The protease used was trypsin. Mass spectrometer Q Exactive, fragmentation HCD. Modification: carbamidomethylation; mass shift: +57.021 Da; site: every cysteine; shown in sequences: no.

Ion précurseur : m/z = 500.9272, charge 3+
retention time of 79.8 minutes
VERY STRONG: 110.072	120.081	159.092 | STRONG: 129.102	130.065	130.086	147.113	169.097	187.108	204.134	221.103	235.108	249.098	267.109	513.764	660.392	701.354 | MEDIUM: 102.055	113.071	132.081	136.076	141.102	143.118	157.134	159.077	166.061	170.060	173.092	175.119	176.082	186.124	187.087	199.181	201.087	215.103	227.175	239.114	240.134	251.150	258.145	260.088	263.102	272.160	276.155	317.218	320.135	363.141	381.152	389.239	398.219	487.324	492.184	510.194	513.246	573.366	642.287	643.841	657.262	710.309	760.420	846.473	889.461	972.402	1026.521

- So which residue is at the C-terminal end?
  It is lysine (K).

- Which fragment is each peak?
  102.06: E immonium, 110.07: H immonium, 120.08: F immonium, 129.10: y(1)-H2O, 130.09: y(1)-NH3, 147.11: y(1), 186.12: y(2)-H2O, 187.11: a(2), 204.13: y(2), 215.10: b(2), 260.09: int(SDG), 317.22: y(3), 398.22: int(FIH), 487.32: y(5), 513.25: int(DFIH), 513.76: y(10)²⁺, 643.84: y(12)²⁺, 701.35: y(13)²⁺, 760.42: y(8), 889.46: y(9), 1026.52: y(10)

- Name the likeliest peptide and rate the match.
  VDFIHEASDGLIGK
How sure: very high

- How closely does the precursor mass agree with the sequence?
  Computed m/z 500.9279, giving -1.5 ppm error.